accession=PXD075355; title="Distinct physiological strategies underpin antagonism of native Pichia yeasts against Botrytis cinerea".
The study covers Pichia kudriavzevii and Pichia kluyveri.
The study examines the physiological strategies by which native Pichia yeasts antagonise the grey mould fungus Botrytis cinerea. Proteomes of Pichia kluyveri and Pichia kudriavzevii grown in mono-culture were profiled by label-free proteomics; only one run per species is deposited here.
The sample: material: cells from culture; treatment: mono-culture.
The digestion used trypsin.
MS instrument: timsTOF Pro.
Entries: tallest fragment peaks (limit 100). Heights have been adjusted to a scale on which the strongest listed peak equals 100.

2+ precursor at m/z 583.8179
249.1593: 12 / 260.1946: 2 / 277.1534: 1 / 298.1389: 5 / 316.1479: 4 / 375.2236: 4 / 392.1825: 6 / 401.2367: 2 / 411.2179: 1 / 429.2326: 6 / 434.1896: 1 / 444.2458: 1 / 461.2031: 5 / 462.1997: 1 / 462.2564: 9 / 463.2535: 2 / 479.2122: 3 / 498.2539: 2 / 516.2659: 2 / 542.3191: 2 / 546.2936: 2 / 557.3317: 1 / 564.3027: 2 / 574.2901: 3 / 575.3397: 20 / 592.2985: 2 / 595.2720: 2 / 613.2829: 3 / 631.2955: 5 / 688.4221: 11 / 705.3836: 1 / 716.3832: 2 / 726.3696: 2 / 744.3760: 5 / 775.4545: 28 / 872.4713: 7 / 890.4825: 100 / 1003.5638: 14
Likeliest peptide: YIDSILSDIK
ID confidence: 99%
Other candidates: nothing close
Modified residues: none | Elemental formula: C53H87N11O18 | Calculated mass: 1165.6231 Da | Precursor error: -1.5 ppm | Backbone bonds with an ion: 8 of 9 | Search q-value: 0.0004 | Protein match: Peptidase A1 domain-containing protein (DAPK24_035400, A0AAV5R6P0) | Location: 302-311 | Protein's organism: Pichia kluyveri | Precursor neutral mass: 1165.621 Da
Fragment assignments: 249.1593 (a2); 260.1946 (y2); 277.1534 (b2); 298.1389 (internal IDS-H2O); 316.1479 (internal IDS); 375.2236 (y3); 392.1825 (b3); 401.2367 (internal SILS); 429.2326 (internal IDSI); 444.2458 (y4-H2O); 461.2031 (b4-H2O); 462.2564 (y4); 479.2122 (b4); 557.3317 (y5-H2O); 564.3027 (a5); 574.2901 (b5-H2O); 575.3397 (y5); 592.2985 (b5); 688.4221 (y6); 705.3836 (b6); 775.4545 (y7); 872.4713 (y8-H2O); 890.4825 (y8); 1003.5638 (y9)